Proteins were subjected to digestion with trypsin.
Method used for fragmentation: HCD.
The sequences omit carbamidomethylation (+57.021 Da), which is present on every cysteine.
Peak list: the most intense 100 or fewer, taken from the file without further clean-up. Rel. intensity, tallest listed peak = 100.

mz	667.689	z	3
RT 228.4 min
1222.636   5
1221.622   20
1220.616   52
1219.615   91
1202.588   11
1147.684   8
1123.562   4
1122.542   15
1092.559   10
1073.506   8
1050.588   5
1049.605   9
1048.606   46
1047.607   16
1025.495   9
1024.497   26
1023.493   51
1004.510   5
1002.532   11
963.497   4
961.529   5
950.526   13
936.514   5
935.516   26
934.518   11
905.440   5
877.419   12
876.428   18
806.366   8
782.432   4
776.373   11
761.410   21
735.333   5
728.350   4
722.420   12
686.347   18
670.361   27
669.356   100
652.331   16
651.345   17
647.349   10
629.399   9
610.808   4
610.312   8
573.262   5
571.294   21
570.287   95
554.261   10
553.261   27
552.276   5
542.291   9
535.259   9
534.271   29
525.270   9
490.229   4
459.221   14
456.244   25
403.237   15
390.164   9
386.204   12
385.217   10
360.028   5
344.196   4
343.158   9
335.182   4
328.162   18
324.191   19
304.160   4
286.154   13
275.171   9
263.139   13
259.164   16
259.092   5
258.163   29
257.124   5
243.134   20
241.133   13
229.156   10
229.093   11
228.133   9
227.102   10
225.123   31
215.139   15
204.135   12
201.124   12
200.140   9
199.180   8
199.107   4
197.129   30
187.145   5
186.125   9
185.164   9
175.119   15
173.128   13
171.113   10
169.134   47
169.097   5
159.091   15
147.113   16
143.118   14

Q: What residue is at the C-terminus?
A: That is lysine (K).

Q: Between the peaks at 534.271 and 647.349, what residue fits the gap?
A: The observed gap, 113.078, agrees with the residue mass of leucine or isoleucine (L/I), 113.084.

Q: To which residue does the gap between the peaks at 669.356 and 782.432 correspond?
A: Observed 113.076, residue mass 113.084, matched to leucine or isoleucine (L/I).

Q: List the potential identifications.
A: {"(ac)-ISVNNVLPVFDNLMQQK": 0.99}

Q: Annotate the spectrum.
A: 147.11 y1, 275.17 y2, 534.27 y4, 647.35 y5, 876.43 y7, 1023.49 y8, 1219.62 y10, 610.31 y10(2+), 243.13 b2, 456.24 b4, 570.29 b5, 669.36 b6, 782.43 b7, 385.22 y3-H2O, 386.20 y3-NH3, 1202.59 y10-NH3, 225.12 b2-H2O, 324.19 b3-H2O, 552.28 b5-H2O, 553.26 b5-NH3, 651.35 b6-H2O, 652.33 b6-NH3, 961.53 b9-NH3, 215.14 a2, 542.29 a5, 169.13 internal PV-CO, 197.13 internal PV, 200.14 internal NL-CO, 228.13 internal NL, 229.09 internal NN, 257.12 internal QQ, 328.16 internal VNN, 343.16 internal DNL, 344.20 internal PVF, 459.22 internal PVFD, 490.23 internal FDNL, 573.26 internal PVFDN, 686.35 internal PVFDNL, 554.26 b5-NH3+i, 571.29 b5+i, 670.36 b6+i, 1024.50 y8+i, 1025.50 y8+2i, 1220.62 y10+i, 1221.62 y10+2i

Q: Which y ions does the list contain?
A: y1, y2, y4, y5, y7, y8 and y10.

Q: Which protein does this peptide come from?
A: Cathepsin D (CTSD, P07339), residues 206 to 222.

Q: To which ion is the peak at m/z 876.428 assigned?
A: m/z 876.428 is due to y7, that is, the last 7 residues (DNLMQQK), charge 1+.

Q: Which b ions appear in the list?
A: b2, b4, b5, b6 and b7.